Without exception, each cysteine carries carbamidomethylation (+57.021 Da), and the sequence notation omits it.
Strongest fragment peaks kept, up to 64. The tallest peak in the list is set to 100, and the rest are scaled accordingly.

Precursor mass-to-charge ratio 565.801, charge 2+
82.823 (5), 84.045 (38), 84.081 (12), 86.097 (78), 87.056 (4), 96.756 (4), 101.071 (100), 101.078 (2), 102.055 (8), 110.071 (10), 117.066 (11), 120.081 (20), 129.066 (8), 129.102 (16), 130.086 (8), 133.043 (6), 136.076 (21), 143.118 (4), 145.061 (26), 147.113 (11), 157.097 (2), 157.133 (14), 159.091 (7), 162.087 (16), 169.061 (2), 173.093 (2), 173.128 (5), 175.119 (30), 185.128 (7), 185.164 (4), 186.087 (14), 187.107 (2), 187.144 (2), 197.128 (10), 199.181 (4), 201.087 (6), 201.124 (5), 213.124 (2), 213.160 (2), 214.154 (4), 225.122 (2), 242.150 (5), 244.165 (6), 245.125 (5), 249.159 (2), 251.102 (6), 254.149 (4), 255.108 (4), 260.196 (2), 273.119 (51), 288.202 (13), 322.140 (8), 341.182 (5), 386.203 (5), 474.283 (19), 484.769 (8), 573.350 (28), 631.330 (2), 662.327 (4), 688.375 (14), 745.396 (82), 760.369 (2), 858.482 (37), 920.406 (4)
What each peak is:
Imm-Q-NH3: 84.045
Imm-L/I: 86.097
Imm-Q: 101.071
a2: 117.066
b2: 145.061
Imm-W: 159.091
y1: 175.119
GQ internal: 186.087
QL-CO internal: 214.154
QL internal: 242.150
a3: 245.125
b3-H2O: 255.108
b3: 273.119
y2: 288.202
b4: 386.203
y3: 474.283
y8-H2O++: 484.769
y4: 573.350
y5: 688.375
y6: 745.396
y7: 858.482
Leading candidate: SGQLGDVWLR - very strong
Theoretical neutral mass: 1129.5880 Da; Explained intensity: 68%; Bond coverage: 8 of 9; Order not shown by the fragments: S1-G2

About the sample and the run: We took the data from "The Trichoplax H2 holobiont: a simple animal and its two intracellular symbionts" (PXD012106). Organism(s): Trichoplax sp. H2. Sample conditions: material: whole animals. The peptides result from digestion with trypsin. Run on Q Exactive, fragmented with HCD.